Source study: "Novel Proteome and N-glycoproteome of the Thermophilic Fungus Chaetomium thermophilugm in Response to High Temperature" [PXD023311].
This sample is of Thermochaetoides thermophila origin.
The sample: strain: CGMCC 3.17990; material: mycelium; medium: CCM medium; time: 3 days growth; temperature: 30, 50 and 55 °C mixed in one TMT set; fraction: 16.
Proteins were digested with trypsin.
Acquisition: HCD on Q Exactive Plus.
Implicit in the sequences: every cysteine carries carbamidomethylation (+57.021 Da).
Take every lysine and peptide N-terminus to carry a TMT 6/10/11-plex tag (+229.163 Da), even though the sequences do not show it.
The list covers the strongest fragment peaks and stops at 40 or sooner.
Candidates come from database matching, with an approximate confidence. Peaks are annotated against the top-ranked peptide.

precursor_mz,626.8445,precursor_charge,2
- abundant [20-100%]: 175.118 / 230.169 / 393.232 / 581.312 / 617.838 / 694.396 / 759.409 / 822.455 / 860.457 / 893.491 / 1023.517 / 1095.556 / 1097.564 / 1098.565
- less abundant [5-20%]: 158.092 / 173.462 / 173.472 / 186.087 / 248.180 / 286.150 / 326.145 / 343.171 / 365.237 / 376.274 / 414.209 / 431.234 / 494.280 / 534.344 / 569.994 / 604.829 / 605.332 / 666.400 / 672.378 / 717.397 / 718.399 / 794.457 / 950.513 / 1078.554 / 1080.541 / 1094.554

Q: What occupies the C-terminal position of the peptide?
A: The residue is arginine (R).

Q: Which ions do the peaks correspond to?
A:
mz,ion
175.118,y1 +R
431.234,y4 +AGQ
672.378,y6 +IQ
759.409,y7 +S
860.457,y8 +T
393.232,b1 +Y
494.280,b2 +T
581.312,b3 +S
694.396,b4 +I
822.455,b5 +Q
893.491,b6 +A
950.513,b7 +G
158.092,y1-NH3
286.150,y2-NH3
343.171,y3-NH3
414.209,y4-NH3
365.237,a1
666.400,a4
794.457,a5
617.838,prec-H2O²⁺
186.087,internal-GQ
230.169,tag ion

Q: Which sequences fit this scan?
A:
- YTSIQAGQR: 0.99

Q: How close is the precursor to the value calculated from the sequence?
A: A theoretical m/z of 626.8460 puts the error at -2.4 ppm.